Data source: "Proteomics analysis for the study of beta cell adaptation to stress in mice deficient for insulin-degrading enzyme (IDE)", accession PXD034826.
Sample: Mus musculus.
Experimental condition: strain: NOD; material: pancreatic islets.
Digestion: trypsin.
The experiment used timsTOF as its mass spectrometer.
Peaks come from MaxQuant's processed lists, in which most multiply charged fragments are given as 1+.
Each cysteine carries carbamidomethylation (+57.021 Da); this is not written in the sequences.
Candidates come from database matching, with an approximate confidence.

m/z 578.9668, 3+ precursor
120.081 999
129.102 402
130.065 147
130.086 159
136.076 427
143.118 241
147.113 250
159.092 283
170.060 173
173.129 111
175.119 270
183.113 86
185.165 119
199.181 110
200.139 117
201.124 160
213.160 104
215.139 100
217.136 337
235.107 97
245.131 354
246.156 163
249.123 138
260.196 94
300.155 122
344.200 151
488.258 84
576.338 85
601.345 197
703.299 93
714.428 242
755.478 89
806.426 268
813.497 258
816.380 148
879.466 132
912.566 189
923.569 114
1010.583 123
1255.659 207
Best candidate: KNWCNLITETAGSLK (confidence 0.90)
PTMs: only the fixed ones | Elemental formula: C75H123N21O24S | Intensity explained: 22% | Bond coverage: 6 of 14 | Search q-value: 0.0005 | Protein: Rho guanine nucleotide exchange factor 1 (Arhgef1, Q61210) | Residues: 748-762 | Protein's organism: Mus musculus | Residues whose order the peaks leave open: K1-N5, T8-E9, T10-S13
Annotation:
129.102	y1-H2O
130.086	y1-NH3
147.113	y1
159.092	immonium W
260.196	y2
576.338	y6
703.299	b5
806.426	y8
816.380	b6